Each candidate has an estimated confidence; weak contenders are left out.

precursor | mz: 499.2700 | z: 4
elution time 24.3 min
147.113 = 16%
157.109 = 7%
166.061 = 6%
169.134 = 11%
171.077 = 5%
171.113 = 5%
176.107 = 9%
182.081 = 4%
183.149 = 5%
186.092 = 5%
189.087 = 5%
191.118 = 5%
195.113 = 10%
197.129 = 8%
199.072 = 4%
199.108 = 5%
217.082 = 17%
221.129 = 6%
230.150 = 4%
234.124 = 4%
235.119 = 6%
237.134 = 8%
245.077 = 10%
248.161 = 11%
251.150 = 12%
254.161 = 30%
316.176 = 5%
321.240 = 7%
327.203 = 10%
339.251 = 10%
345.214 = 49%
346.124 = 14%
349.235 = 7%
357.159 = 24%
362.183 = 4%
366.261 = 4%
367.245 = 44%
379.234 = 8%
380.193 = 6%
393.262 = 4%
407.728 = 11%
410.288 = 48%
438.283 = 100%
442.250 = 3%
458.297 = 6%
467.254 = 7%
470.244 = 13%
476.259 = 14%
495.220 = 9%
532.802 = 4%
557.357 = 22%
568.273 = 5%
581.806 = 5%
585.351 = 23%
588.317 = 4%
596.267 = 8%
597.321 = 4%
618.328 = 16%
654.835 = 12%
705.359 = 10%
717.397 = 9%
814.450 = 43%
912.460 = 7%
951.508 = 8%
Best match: RPIAFTDEIHPVC[+57.0215]LPTK (confident, 99%)
PTMs: carbamidomethylation on C13 | Formula: C90H144N24O25S | Theoretical neutral mass: 1993.0455 Da | Mass error: +2.7 ppm | Matched intensity: 86% | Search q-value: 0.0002 | Neutral mass: 1993.051 Da | Residues the ladder does not order: R1-P2
Fragment annotation:
ion	m/z
y1	147.113
PV-CO internal	169.134
PT-CO internal	171.113
TD-CO internal	189.087
PV internal	197.129
TD-H2O internal	199.072
PT internal	199.108
TD internal	217.082
y2-H2O	230.150
HP internal	235.119
b2-NH3	237.134
DE internal	245.077
y2	248.161
IH internal	251.150
b2	254.161
y3-H2O	327.203
a3	339.251
y3	345.214
TDE internal	346.124
b3-H2O	349.235
PVC[+57.0215] internal	357.159
EIH-H2O internal	362.183
b3	367.245
EIH internal	380.193
y7++	407.728
a4	410.288
b4	438.283
y4	458.297
y8-H2O++	467.254
PVC[+57.0215]L internal	470.244
y8++	476.259
DEIH internal	495.220
y9++	532.802
a5	557.357
b10-H2O++	581.806
b5	585.351
y10-H2O++	588.317
y10++	597.321
y5	618.328
y11++	654.835
y12++	705.359
y6	717.397
y7	814.450
b8-H2O	912.460
y8	951.508

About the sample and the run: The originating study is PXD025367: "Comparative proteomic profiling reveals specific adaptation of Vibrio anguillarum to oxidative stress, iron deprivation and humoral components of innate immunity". The sample: organism: Vibrio anguillarum. Protease used: trypsin. Acquired on Q Exactive with HCD.